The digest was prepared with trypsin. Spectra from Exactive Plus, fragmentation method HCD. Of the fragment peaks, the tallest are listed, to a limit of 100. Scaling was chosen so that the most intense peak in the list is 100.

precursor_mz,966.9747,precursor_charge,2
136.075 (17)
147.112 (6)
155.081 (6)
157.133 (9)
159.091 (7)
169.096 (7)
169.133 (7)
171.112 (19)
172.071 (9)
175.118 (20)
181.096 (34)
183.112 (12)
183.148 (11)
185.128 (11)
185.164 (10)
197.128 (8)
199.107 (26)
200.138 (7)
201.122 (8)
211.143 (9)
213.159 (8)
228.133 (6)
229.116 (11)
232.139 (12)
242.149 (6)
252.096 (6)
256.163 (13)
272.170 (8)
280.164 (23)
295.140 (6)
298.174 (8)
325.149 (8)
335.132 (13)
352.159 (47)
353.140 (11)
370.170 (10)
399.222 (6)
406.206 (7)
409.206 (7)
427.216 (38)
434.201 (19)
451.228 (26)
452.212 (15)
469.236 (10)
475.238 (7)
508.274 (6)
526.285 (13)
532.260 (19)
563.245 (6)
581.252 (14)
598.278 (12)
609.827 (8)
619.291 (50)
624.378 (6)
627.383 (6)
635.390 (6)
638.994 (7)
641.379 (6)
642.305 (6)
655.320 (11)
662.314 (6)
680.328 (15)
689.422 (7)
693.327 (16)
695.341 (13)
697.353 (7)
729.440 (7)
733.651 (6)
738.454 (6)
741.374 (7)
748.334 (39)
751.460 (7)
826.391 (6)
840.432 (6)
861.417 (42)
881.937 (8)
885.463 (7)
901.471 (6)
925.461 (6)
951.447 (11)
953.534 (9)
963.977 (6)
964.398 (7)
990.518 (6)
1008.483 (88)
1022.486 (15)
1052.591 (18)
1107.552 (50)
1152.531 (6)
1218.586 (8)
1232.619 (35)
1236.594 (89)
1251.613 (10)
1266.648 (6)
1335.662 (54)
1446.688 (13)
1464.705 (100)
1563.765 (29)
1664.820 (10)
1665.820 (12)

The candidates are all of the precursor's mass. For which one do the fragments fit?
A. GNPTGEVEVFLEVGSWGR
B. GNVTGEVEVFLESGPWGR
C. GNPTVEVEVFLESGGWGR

C fits best. Matched b and y ions per candidate: 6 for A, 3 for B and 21 for C.

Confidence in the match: 0.99
Annotation: imm. W (159.091), internal PT-CO (171.112), b2 (172.071), y1 (175.118), internal PT-H2O (181.096), internal TV-H2O (183.112), internal PT (199.107), internal TV (201.122), internal VE (229.116), y2 (232.139), b3-NH3 (252.096), internal PTV-H2O (280.164), internal PTV (298.174), b4-H2O (352.159), b4-NH3 (353.140), b4 (370.170), internal PTVE (427.216), b5-H2O (451.228), b5-NH3 (452.212), b5 (469.236), y4 (475.238), internal PTVEV (526.285), y5 (532.260), b6-NH3 (581.252), b6 (598.278), y6 (619.291), b7-NH3 (680.328), b7 (697.353), y7 (748.334), b8 (826.391), y8 (861.417), b9 (925.461), y9 (1008.483), y10 (1107.552), y11-H2O (1218.586), y11 (1236.594), y12 (1335.662), y13-H2O (1446.688), y13 (1464.705), y14 (1563.765), y15 (1664.820), y15 13C (1665.820)